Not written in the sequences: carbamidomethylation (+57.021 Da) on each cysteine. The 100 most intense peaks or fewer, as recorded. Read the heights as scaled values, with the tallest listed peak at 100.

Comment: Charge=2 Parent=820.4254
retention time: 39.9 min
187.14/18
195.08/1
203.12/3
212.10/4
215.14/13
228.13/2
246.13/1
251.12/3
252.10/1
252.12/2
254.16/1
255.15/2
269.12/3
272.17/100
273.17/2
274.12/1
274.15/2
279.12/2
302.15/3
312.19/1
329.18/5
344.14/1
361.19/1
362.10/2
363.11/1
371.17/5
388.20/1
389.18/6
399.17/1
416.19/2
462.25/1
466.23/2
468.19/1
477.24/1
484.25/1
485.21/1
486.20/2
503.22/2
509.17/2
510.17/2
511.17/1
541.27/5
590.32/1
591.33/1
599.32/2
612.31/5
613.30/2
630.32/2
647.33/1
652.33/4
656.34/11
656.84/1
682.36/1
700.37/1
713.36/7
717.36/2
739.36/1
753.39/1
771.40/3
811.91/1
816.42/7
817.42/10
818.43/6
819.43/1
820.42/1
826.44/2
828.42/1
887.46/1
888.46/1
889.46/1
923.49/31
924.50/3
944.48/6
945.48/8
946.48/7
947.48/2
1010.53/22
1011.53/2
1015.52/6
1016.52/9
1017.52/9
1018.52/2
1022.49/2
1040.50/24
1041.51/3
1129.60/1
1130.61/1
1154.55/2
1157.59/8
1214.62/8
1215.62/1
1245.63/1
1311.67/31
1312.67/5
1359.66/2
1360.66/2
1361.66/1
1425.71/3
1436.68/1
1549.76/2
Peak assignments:
* 187.14 = a2
* 212.10 = int. NP
* 215.14 = b2
* 228.13 = int. LN
* 254.16 = y2-H2O
* 255.15 = y2-NH3
* 269.12 = int. NPG
* 272.17 = y2
* 273.17 = y2 iso1
* 302.15 = int. PGF
* 312.19 = int. PLT
* 329.18 = b3
* 389.18 = int. PGFS
* 416.19 = int. NPGF
* 462.25 = y9^2
* 466.23 = b5-NH3
* 484.25 = y4
* 541.27 = y5
* 599.32 = int. PGFSPL
* 612.31 = y6
* 613.30 = b6-NH3
* 630.32 = b6
* 647.33 = y13-H2O^2
* 656.34 = y13^2
* 656.84 = y13^2 iso1
* 713.36 = y7
* 717.36 = b7
* 811.91 = p-NH3^2
* 820.42 = p^2
* 826.44 = y8
* 923.49 = y9
* 924.50 = y9 iso1
* 1010.53 = y10
* 1011.53 = y10 iso1
* 1157.59 = y11
* 1214.62 = y12
* 1215.62 = y12 iso1
* 1311.67 = y13
* 1312.67 = y13 iso1
* 1425.71 = y14
Proposed peptide: TLNPGFSPLTAGPDPR, 0.99
Modifications: none
Elemental formula: C73H114N20O23
Precursor mass error: -0.2 ppm
Backbone bonds with an ion: 12 of 15
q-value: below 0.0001
Source protein: 2-methoxy-6-polyprenyl-1,4-benzoquinol methylase, mitochondrial (COQ5, G0S8V1)
Position in protein: 124-139
Organism: Chaetomium thermophilum
Observed mass: 1638.836 Da

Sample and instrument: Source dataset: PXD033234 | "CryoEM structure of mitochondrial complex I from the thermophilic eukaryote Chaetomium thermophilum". The sample derives from Thermochaetoides thermophila. The sample: material: purified mitochondrial complex I. Enzyme used for proteolysis: trypsin. The peptide ions were fragmented by HCD; the mass spectrometer was Orbitrap Fusion Lumos.